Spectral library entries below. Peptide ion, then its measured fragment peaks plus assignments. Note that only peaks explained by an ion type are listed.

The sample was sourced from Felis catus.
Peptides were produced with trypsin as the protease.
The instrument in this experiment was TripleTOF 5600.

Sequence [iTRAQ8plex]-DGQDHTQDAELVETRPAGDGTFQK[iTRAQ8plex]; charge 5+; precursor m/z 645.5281
110.0718,0.366 (H immonium)
225.0990,0.064 (internal DH-CO)
230.1147,0.049 (internal TQ)
253.0944,0.048 (internal DH)
276.1359,0.049 (internal FQ)
305.2105,0.141 (cleaved tag)
341.1479,0.109 (internal PAGD)
345.1427,0.059 (internal TQD)
420.2397,0.471 (b1+)
451.3175,0.912 (y1+)
471.2177,0.059 (b6-NH3++)
477.2622,0.104 (b2+)
561.3655,0.116 (y2-H2O+)
562.3470,0.477 (y2-NH3+)
577.3249,0.059 (a3+)
579.3743,0.271 (y2+)
605.3243,0.150 (b3+)
702.3356,0.066 (b4-H2O+)
720.3428,1.000 (b4+)
726.4495,0.045 (y3+)
757.8545,0.068 (b11++)
829.4089,0.291 (a5+)
839.3883,0.099 (b5-H2O+)
857.4067,0.220 (b5+)
930.4594,0.067 (a6+)
940.4404,0.232 (b6-H2O+)
958.4495,0.251 (b6+)
1068.5004,0.095 (b7-H2O+)
1069.5636,0.071 (y17++)
1086.5055,0.118 (b7+)
1183.5232,0.267 (b8-H2O+)
1201.5361,0.592 (b8+)
1254.5465,0.057 (b9-H2O+)
1272.5735,0.240 (b9+)
1383.6039,0.115 (b10-H2O+)
1401.6199,0.399 (b10+)
Probability: 99%